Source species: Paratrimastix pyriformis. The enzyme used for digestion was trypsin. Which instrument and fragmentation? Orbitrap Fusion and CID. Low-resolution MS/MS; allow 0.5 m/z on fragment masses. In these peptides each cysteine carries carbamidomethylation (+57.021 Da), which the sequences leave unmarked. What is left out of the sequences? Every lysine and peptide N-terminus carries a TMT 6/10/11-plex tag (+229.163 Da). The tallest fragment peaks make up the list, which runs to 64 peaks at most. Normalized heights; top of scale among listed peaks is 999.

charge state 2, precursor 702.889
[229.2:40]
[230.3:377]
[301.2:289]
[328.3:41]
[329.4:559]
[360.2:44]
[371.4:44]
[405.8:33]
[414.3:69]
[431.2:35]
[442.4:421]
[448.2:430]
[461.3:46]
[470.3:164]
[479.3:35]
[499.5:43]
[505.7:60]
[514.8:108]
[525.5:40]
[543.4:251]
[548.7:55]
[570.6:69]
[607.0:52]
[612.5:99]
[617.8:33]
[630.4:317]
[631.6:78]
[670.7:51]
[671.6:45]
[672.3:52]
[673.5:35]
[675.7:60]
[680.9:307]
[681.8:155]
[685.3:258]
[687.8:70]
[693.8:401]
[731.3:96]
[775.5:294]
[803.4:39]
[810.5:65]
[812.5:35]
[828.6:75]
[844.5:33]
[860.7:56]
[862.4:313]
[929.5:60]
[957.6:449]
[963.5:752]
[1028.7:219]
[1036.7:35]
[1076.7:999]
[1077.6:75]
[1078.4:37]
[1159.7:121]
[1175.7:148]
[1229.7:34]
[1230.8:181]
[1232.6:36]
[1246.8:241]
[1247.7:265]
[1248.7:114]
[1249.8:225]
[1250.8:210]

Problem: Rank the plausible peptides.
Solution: VITSPTEAMAR
How sure: almost certain, 99%

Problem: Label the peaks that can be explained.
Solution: 1076.7: y10+ | 963.5: y9+ | 329.4: b1+ | 957.6: b7+ | 448.2: y4+ | 442.4: b2+ | 693.8: precursor-H2O++ | 630.4: b4+ | 862.4: y8+ | 775.5: y7+ | 301.2: a1+ | 543.4: b3+ | 1028.7: b8+ | 1230.8: b10+ | 1159.7: b9+ | 612.5: b4-H2O+ | 1077.6: y10+ 13C | 828.6: b6+ | 414.3: a2+ | 810.5: b6-H2O+ | 360.2: y3-NH3+ | 525.5: b3-H2O+ | 229.2: y2-NH3+ | 431.2: y4-NH3+ | 844.5: y8-H2O+